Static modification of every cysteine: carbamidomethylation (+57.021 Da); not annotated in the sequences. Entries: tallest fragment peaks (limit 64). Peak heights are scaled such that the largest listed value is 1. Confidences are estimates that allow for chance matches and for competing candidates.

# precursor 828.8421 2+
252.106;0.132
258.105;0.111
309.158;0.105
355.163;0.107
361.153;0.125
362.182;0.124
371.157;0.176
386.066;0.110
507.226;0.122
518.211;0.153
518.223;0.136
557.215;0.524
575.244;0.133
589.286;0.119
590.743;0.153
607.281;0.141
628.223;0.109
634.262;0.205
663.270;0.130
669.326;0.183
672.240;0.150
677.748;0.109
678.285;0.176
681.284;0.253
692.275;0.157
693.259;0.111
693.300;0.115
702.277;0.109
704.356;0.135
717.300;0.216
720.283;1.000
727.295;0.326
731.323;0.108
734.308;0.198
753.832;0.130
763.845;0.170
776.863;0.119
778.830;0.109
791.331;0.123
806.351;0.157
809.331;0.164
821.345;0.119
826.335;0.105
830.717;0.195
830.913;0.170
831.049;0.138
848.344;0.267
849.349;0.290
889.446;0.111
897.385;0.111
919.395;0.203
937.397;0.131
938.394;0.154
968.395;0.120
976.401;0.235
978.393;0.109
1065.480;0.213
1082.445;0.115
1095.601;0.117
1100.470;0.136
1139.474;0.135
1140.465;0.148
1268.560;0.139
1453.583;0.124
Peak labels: 518.223: y5, 681.284: y6, 809.331: y7, 937.397: y8, 1100.470: y9, 1268.560: y11, 557.215: b6, 720.283: b7, 848.344: b8, 976.401: b9, 1139.474: b10, 1453.583: b13, 258.105: y3-17, 663.270: y6-18, 791.331: y7-18, 919.395: y8-18, 1082.445: y9-18, 702.277: b7-18, 371.157: int(SDPA), 849.349: b8 13C, 938.394: y8 13C
Candidate peptides:
- GESDPAYQQYQDAAN: confident
Formula: C69H97N19O29
Taxon: Homo sapiens
Order taken from the database: G1-D4, P5-A6, Q11-A13, A14-N15

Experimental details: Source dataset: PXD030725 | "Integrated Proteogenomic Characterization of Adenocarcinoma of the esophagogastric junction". The biological material was derived from Homo sapiens. Sample details: material: esophagogastric junction tissue. Digestion: trypsin. Instrument: autoflex.